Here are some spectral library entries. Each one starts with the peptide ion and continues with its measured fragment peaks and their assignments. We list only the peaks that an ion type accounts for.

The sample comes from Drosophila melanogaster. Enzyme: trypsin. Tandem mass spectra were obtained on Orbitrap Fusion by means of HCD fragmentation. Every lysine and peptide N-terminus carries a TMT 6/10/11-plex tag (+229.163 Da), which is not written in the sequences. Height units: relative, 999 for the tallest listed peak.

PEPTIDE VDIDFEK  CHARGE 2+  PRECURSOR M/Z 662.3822
Peak: 120.0810, Intensity: 13 (imm. F)
Peak: 201.1237, Intensity: 20 (int. DI-CO)
Peak: 229.1185, Intensity: 13 (int. DI)
Peak: 230.1704, Intensity: 999 (cleaved tag)
Peak: 301.2439, Intensity: 253 (a1)
Peak: 329.2388, Intensity: 249 (b1)
Peak: 344.1454, Intensity: 28 (int. DID)
Peak: 376.2759, Intensity: 394 (y1)
Peak: 444.2659, Intensity: 783 (b2)
Peak: 487.3082, Intensity: 19 (y2-H2O)
Peak: 505.3189, Intensity: 157 (y2)
Peak: 529.3554, Intensity: 48 (a3)
Peak: 557.3503, Intensity: 135 (b3)
Peak: 652.3879, Intensity: 600 (y3)
Peak: 672.3772, Intensity: 687 (b4)
Peak: 750.3871, Intensity: 16 (y4-NH3)
Peak: 767.4149, Intensity: 227 (y4)
Peak: 791.4517, Intensity: 46 (a5)
Peak: 819.4463, Intensity: 129 (b5)
Peak: 880.4993, Intensity: 281 (y5)
Peak: 920.4946, Intensity: 55 (a6)
Peak: 948.4893, Intensity: 181 (b6)
Peak: 978.4984, Intensity: 15 (y6-NH3)
Peak: 995.5262, Intensity: 283 (y6)
Confidence in the match: near certain

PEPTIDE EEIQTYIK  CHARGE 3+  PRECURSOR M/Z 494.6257
Peak: 136.0762, Intensity: 529 (imm. Y)
Peak: 230.1714, Intensity: 226 (cleaved tag)
Peak: 237.1246, Intensity: 128 (int. TY-CO)
Peak: 245.1848, Intensity: 11 (y2^2+)
Peak: 265.1196, Intensity: 19 (int. TY)
Peak: 331.2199, Intensity: 38 (a1)
Peak: 359.2149, Intensity: 165 (b1)
Peak: 359.2499, Intensity: 21 (y1-NH3)
Peak: 376.2772, Intensity: 999 (y1)
Peak: 460.2634, Intensity: 133 (a2)
Peak: 488.2584, Intensity: 856 (b2)
Peak: 489.3614, Intensity: 692 (y2)
Peak: 573.3489, Intensity: 82 (a3)
Peak: 583.3335, Intensity: 17 (b3-H2O)
Peak: 601.3438, Intensity: 383 (b3)
Peak: 652.4280, Intensity: 143 (y3)
Peak: 701.4084, Intensity: 32 (a4)
Peak: 729.4036, Intensity: 177 (b4)
Peak: 753.4766, Intensity: 89 (y4)
Peak: 802.4577, Intensity: 18 (a5)
Peak: 812.4417, Intensity: 92 (b5-H2O)
Peak: 830.4525, Intensity: 59 (b5)
Confidence in the match: near certain

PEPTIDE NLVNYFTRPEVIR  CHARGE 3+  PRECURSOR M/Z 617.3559
Peak: 120.0810, Intensity: 328 (imm. F)
Peak: 136.0759, Intensity: 500 (imm. Y)
Peak: 158.0927, Intensity: 124 (y1-NH3)
Peak: 175.1193, Intensity: 999 (y1)
Peak: 227.1030, Intensity: 94 (int. PE)
Peak: 230.1705, Intensity: 463 (cleaved tag)
Peak: 271.1768, Intensity: 90 (y2-NH3)
Peak: 288.2032, Intensity: 72 (y2)
Peak: 307.1873, Intensity: 73 (y5^2+)
Peak: 316.2185, Intensity: 72 (a1)
Peak: 326.1714, Intensity: 118 (int. PEV)
Peak: 344.2134, Intensity: 394 (b1)
Peak: 387.2719, Intensity: 288 (y3)
Peak: 429.3027, Intensity: 157 (a2)
Peak: 457.2978, Intensity: 722 (b2)
Peak: 516.3148, Intensity: 55 (y4)
Peak: 556.3666, Intensity: 499 (b3)
Peak: 590.8289, Intensity: 54 (y9^2+)
Peak: 596.3405, Intensity: 103 (y5-NH3)
Peak: 611.3530, Intensity: 79 (precursor-H2O^3+)
Peak: 611.6829, Intensity: 151 (precursor-NH3^3+)
Peak: 613.3682, Intensity: 909 (y5)
Peak: 619.3486, Intensity: 167 (b8^2+)
Peak: 647.8498, Intensity: 100 (y10^2+)
Peak: 670.4099, Intensity: 973 (b4)
Peak: 697.3840, Intensity: 131 (y11^2+)
Peak: 723.8842, Intensity: 91 (b10-NH3^2+)
Peak: 732.3975, Intensity: 859 (b10^2+)
Peak: 752.4429, Intensity: 161 (y6-NH3)
Peak: 753.9266, Intensity: 150 (y12^2+)
Peak: 781.9321, Intensity: 395 (b11^2+)
Peak: 805.4789, Intensity: 132 (a5)
Peak: 833.4740, Intensity: 396 (b5)
Peak: 838.4755, Intensity: 166 (b12^2+)
Peak: 853.4909, Intensity: 450 (y7-NH3)
Peak: 980.5438, Intensity: 94 (b6)
Peak: 1000.5594, Intensity: 279 (y8-NH3)
Peak: 1163.6233, Intensity: 100 (y9-NH3)
Peak: 1277.6664, Intensity: 162 (y10-NH3)
Peak: 1376.7349, Intensity: 50 (y11-NH3)
Confidence in the match: near certain

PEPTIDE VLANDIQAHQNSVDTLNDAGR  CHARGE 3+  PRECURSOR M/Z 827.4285
Peak: 158.0926, Intensity: 52 (y1-NH3)
Peak: 175.1192, Intensity: 103 (y1)
Peak: 181.1086, Intensity: 54 (int. AH-CO)
Peak: 209.1035, Intensity: 84 (int. AH)
Peak: 215.1140, Intensity: 33 (y2-NH3)
Peak: 230.0773, Intensity: 51 (int. ND)
Peak: 230.1703, Intensity: 206 (cleaved tag)
Peak: 232.1405, Intensity: 35 (y2)
Peak: 266.1249, Intensity: 83 (int. HQ)
Peak: 286.1511, Intensity: 32 (y3-NH3)
Peak: 301.1144, Intensity: 46 (int. AND)
Peak: 301.2438, Intensity: 119 (a1)
Peak: 303.1776, Intensity: 458 (y3)
Peak: 329.2387, Intensity: 221 (b1)
Peak: 337.1620, Intensity: 52 (int. QAH)
Peak: 414.1985, Intensity: 43 (int. LAND)
Peak: 418.2046, Intensity: 45 (y4)
Peak: 442.3230, Intensity: 206 (b2)
Peak: 513.3602, Intensity: 159 (b3)
Peak: 515.2216, Intensity: 39 (y5-NH3)
Peak: 532.2480, Intensity: 58 (y5)
Peak: 596.3384, Intensity: 32 (b9^2+)
Peak: 596.8397, Intensity: 33 (b9^2+ isotope)
Peak: 627.4034, Intensity: 119 (b4)
Peak: 645.3323, Intensity: 50 (y6)
Peak: 660.3679, Intensity: 43 (b10^2+)
Peak: 660.8694, Intensity: 44 (b10^2+ isotope)
Peak: 713.8381, Intensity: 26 (y13^2+)
Peak: 714.3395, Intensity: 28 (y13^2+ isotope)
Peak: 742.4307, Intensity: 999 (b5)
Peak: 746.3799, Intensity: 355 (y7)
Peak: 855.5150, Intensity: 288 (b6)
Peak: 861.4074, Intensity: 139 (y8)
Peak: 955.5790, Intensity: 49 (a7)
Peak: 960.4762, Intensity: 71 (y9)
Peak: 983.5737, Intensity: 275 (b7)
Peak: 1026.6163, Intensity: 23 (a8)
Peak: 1047.5081, Intensity: 114 (y10)
Peak: 1054.6108, Intensity: 211 (b8)
Peak: 1144.5261, Intensity: 56 (y11-NH3)
Peak: 1161.5505, Intensity: 185 (y11)
Peak: 1271.6002, Intensity: 29 (y12-H2O)
Peak: 1272.5867, Intensity: 100 (y12-NH3)
Peak: 1289.6102, Intensity: 86 (y12)
Peak: 1426.6693, Intensity: 35 (y13)
Peak: 1427.6722, Intensity: 44 (y13 isotope)
Confidence in the match: near certain

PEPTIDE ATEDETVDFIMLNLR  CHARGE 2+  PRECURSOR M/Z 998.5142
Peak: 120.0808, Intensity: 217 (imm. F)
Peak: 158.0923, Intensity: 57 (y1-NH3)
Peak: 175.1189, Intensity: 266 (y1)
Peak: 228.1340, Intensity: 55 (int. LN)
Peak: 230.1699, Intensity: 999 (cleaved tag)
Peak: 261.1595, Intensity: 39 (int. FI)
Peak: 271.1760, Intensity: 34 (y2-NH3)
Peak: 273.2120, Intensity: 225 (a1)
Peak: 288.2025, Intensity: 81 (y2)
Peak: 301.2069, Intensity: 225 (b1)
Peak: 359.1737, Intensity: 39 (int. MLN)
Peak: 374.2597, Intensity: 43 (a2)
Peak: 385.2185, Intensity: 64 (y3-NH3)
Peak: 402.2547, Intensity: 67 (b2)
Peak: 515.3307, Intensity: 38 (y4)
Peak: 531.2963, Intensity: 114 (b3)
Peak: 646.3239, Intensity: 313 (b4)
Peak: 646.3687, Intensity: 69 (y5)
Peak: 747.3710, Intensity: 40 (a5)
Peak: 759.4553, Intensity: 43 (y6)
Peak: 775.3670, Intensity: 124 (b5)
Peak: 858.4032, Intensity: 43 (b6-H2O)
Peak: 876.4130, Intensity: 151 (b6)
Peak: 906.5228, Intensity: 436 (y7)
Peak: 975.4835, Intensity: 57 (b7)
Peak: 990.0104, Intensity: 61 (precursor-NH3^2+)
Peak: 1021.5494, Intensity: 60 (y8)
Peak: 1090.5087, Intensity: 339 (b8)
Peak: 1221.6656, Intensity: 57 (y10)
Peak: 1237.5769, Intensity: 130 (b9)
Peak: 1238.5795, Intensity: 131 (b9 isotope)
Peak: 1350.7140, Intensity: 112 (y11)
Peak: 1465.7335, Intensity: 38 (y12)
Peak: 1466.7347, Intensity: 41 (y12 isotope)
Peak: 1594.7753, Intensity: 34 (b12)
Peak: 1595.7823, Intensity: 37 (b12 isotope)
Confidence in the match: near certain